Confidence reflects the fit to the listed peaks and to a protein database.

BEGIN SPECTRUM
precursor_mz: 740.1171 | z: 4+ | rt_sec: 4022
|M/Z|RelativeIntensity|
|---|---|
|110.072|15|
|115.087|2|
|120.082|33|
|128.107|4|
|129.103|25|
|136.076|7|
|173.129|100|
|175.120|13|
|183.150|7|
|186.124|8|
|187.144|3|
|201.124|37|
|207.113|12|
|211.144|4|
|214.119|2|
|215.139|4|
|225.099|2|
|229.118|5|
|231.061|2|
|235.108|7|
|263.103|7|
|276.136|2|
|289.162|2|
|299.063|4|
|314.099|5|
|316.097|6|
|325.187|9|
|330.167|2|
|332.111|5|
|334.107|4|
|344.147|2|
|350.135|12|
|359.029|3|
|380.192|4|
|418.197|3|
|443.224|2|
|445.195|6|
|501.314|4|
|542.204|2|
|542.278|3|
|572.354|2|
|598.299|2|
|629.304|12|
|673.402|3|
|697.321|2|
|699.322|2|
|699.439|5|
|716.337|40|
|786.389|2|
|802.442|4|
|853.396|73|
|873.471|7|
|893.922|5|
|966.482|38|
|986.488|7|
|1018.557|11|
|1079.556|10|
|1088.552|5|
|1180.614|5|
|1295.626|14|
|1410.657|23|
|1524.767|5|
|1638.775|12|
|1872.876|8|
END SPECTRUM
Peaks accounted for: {"Imm-H": 110.072, "Imm-F": 120.082, "Imm-Y": 136.076, "a2": 173.129, "y1": 175.120, "int PI-CO": 183.150, "int TL-CO": 187.144, "b2": 201.124, "int SF-CO": 207.113, "int PI": 211.144, "int NV": 214.119, "int TL": 215.139, "int HS": 225.099, "int DI": 229.118, "int DD": 231.061, "int SF": 235.108, "int FD": 263.103, "int M(ox)K": 276.136, "int DDT-H2O": 314.099, "int EGM(ox)-H2O": 316.097, "int PIN": 325.187, "b3": 330.167, "int DDT": 332.111, "int EGM(ox)": 334.107, "int DID": 344.147, "int SFD": 350.135, "b7^2+": 380.192, "y7-H2O^2+": 418.197, "int IDDT": 445.195, "y4": 542.278, "y5": 629.304, "y12-NH3^2+": 697.321, "y6": 716.337, "y7": 853.396, "y8": 966.482, "b9": 986.488, "y9": 1079.556, "y10": 1180.614, "y11": 1295.626, "y12": 1410.657, "y14": 1638.775, "y16": 1872.876}
Potential peptides:
* SLEGM(ox)KPINVSFDIDDTLLHSSGYFR (99%)
PTMs: oxidation on M5
Formula: C131H201N33O43S
Error: +3.9 ppm
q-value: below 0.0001
Observed mass: 2956.439 Da
Looks chimeric with: KGISTLVFDGIGSAAETAVINR (3+, m/z 740.41): b2 186.124, y2 289.162, y4 501.314, y5 572.354, y6 673.402, b7 699.439, y7 802.442, b10 1018.557

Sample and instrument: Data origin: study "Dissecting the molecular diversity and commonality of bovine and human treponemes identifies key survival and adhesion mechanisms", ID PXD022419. Recorded for this sample: material: cell pellet. The peptides come from proteins digested with trypsin. MS used: Q Exactive.